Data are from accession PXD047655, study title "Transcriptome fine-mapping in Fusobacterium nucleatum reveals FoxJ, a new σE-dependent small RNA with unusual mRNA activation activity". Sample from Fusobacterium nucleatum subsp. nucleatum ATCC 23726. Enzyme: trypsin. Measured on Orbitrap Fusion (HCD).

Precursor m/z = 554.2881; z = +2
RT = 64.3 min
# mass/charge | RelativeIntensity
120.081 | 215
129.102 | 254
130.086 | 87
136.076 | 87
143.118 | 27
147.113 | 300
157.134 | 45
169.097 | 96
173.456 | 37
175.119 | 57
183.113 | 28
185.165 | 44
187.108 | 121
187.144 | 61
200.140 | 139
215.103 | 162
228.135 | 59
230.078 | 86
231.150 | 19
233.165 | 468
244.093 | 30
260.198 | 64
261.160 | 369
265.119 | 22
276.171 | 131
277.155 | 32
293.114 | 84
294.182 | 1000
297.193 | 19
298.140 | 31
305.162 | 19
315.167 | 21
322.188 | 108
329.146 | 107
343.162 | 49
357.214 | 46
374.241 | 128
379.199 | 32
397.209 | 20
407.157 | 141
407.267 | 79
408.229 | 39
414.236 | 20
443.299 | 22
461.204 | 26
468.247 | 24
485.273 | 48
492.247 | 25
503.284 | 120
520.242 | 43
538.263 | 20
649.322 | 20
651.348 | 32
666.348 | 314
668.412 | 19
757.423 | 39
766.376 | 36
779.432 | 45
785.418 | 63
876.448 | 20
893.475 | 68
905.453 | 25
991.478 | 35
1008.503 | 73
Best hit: VDNIYENLK, probability 0.99
Modified residues: none
Chemical formula: C49H78N12O17
Monoisotopic mass: 1106.5608 Da
Intensity explained: 38%
Bonds covered: 8 of 8
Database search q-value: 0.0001
Taxon: Fusobacterium nucleatum
Order taken from the database: none
Matched peaks: 147.113 (y(1)) | 260.198 (y(2)) | 374.241 (y(3)) | 503.284 (y(4)) | 666.348 (y(5)) | 779.432 (y(6)) | 893.475 (y(7)) | 1008.503 (y(8)) | 215.103 (b(2)) | 329.146 (b(3)) | 129.102 (y(1)-H2O) | 130.086 (y(1)-NH3) | 357.214 (y(3)-NH3) | 485.273 (y(4)-H2O) | 649.322 (y(5)-NH3) | 876.448 (y(7)-NH3) | 991.478 (y(8)-NH3) | 187.108 (a(2)) | 343.162 (internal-DNI) | 407.157 (internal-YEN) | 520.242 (internal-NIYE) | 136.076 (Imm-Y)